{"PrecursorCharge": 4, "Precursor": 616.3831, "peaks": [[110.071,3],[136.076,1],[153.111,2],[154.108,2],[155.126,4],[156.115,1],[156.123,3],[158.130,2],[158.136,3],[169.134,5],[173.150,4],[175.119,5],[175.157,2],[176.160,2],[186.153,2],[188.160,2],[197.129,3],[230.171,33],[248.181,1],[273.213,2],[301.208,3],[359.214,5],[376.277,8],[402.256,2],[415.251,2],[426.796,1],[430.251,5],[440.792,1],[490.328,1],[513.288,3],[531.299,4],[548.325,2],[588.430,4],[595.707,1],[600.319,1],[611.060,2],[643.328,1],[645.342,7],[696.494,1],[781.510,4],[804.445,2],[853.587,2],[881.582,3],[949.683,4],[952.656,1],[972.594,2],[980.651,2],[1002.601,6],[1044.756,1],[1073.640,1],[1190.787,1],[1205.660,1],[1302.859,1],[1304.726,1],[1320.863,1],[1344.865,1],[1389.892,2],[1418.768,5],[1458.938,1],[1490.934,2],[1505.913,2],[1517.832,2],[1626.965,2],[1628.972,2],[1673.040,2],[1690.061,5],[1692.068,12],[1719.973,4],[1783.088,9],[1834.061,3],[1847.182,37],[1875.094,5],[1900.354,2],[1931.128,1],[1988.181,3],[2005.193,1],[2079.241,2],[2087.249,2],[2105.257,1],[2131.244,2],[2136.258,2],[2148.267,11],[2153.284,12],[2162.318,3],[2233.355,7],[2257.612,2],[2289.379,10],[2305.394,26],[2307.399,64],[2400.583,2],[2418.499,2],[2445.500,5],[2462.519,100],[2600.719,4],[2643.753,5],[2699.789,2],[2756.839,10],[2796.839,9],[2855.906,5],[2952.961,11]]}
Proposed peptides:
1. (+229.16)-ANAEK(+229.16)TSGSNVK(+229.16)IVK(+229.16) (highly likely)
Modified residues: a TMT 6/10/11-plex tag on the N-terminus, a TMT 6/10/11-plex tag on K5, a TMT 6/10/11-plex tag on K12 and a TMT 6/10/11-plex tag on K15; Explained intensity: 32%; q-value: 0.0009; Source protein: ATP synthase F(1) complex subunit epsilon, mitochondrial (ATP5F1E, P56381); Residues: 33-47; Observed mass: 2461.503 Da
Peak identities: [(230.171, "whole tag"), (273.213, "a1+"), (301.208, "b1+"), (376.277, "y1+"), (415.251, "b2+"), (588.430, "y3+"), (972.594, "b5+"), (1044.756, "y5+"), (1073.640, "b6+"), (1302.859, "y8+"), (1304.726, "b9+"), (1389.892, "y9+"), (1418.768, "b10+"), (1490.934, "y10+"), (1517.832, "b11+"), (1875.094, "b12+"), (1988.181, "b13+"), (2087.249, "b14+"), (2162.318, "y14+"), (2462.519, "precursor+")]

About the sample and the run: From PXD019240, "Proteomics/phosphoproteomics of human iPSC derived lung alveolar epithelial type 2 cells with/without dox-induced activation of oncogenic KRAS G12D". Organism(s): Homo sapiens. The sample: strain: iPSC line with NKX2-1 GFP and SFTPC tdTomato reporters; material: iPSC-derived alveolar epithelial type 2 cells; genotype: doxycycline-inducible KRAS G12D in AAVS1; extract: whole proteome; tmt mix: doxycycline vs vehicle. Proteins were subjected to digestion with trypsin. Analysis was carried out on Q Exactive HF-X. Fragment m/z values are singly charged equivalents where a charge could be assigned, and as recorded otherwise.